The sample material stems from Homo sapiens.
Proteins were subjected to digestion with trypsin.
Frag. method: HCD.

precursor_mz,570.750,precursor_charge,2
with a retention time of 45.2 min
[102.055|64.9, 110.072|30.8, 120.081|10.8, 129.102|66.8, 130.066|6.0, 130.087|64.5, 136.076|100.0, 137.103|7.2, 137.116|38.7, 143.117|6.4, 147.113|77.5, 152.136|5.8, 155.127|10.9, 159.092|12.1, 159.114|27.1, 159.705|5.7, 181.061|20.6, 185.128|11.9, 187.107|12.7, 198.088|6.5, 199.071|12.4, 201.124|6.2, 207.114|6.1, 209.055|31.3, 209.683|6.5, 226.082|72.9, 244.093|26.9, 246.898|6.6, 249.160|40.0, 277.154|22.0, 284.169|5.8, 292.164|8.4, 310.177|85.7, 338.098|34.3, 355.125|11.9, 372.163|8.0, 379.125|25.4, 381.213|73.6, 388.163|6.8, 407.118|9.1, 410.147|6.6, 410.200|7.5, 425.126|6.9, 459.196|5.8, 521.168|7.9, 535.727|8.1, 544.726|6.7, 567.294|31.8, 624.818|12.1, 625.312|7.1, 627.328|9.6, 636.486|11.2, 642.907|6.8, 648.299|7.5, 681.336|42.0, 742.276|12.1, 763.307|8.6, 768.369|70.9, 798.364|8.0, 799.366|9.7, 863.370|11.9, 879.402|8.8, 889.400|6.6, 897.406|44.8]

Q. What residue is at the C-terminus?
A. Lysine, written K.

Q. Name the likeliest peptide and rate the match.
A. ENESNWAYK
Confidence: 0.99

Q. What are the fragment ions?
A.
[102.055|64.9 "a1", 110.072|30.8 "unknown", 120.081|10.8 "unknown", 129.102|66.8 "y1-H2O", 130.066|6.0 "unknown", 130.087|64.5 "y1-NH3", 136.076|100.0 "immonium Y", 137.103|7.2 "unknown", 137.116|38.7 "unknown", 143.117|6.4 "unknown", 147.113|77.5 "y1", 152.136|5.8 "unknown", 155.127|10.9 "unknown", 159.092|12.1 "immonium W", 159.114|27.1 "unknown", 159.705|5.7 "unknown", 181.061|20.6 "unknown", 185.128|11.9 "unknown", 187.107|12.7 "unknown", 198.088|6.5 "unknown", 199.071|12.4 "unknown", 201.124|6.2 "unknown", 207.114|6.1 "unknown", 209.055|31.3 "unknown", 209.683|6.5 "unknown", 226.082|72.9 "b2-H2O", 244.093|26.9 "b2", 246.898|6.6 "unknown", 249.160|40.0 "unknown", 277.154|22.0 "unknown", 284.169|5.8 "unknown", 292.164|8.4 "y2-H2O", 310.177|85.7 "y2", 338.098|34.3 "unknown", 355.125|11.9 "b3-H2O", 372.163|8.0 "unknown", 379.125|25.4 "unknown", 381.213|73.6 "y3", 388.163|6.8 "SNW internal", 407.118|9.1 "unknown", 410.147|6.6 "unknown", 410.200|7.5 "unknown", 425.126|6.9 "unknown", 459.196|5.8 "SNWA internal", 521.168|7.9 "unknown", 535.727|8.1 "unknown", 544.726|6.7 "unknown", 567.294|31.8 "y4", 624.818|12.1 "unknown", 625.312|7.1 "unknown", 627.328|9.6 "unknown", 636.486|11.2 "unknown", 642.907|6.8 "unknown", 648.299|7.5 "unknown", 681.336|42.0 "y5", 742.276|12.1 "b6-H2O", 763.307|8.6 "unknown", 768.369|70.9 "y6", 798.364|8.0 "unknown", 799.366|9.7 "unknown", 863.370|11.9 "unknown", 879.402|8.8 "y7-H2O", 889.400|6.6 "unknown", 897.406|44.8 "y7"]

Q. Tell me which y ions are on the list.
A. y1, y2, y3, y4, y5, y6 and y7.

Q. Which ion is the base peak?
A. The ion immonium Y accounts for m/z 136.076: the immonium ion of tyrosine.

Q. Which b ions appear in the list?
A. b2.

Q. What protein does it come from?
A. GTPase IMAP family member 5 (GIMAP5, Q96F15), residues 262 to 270.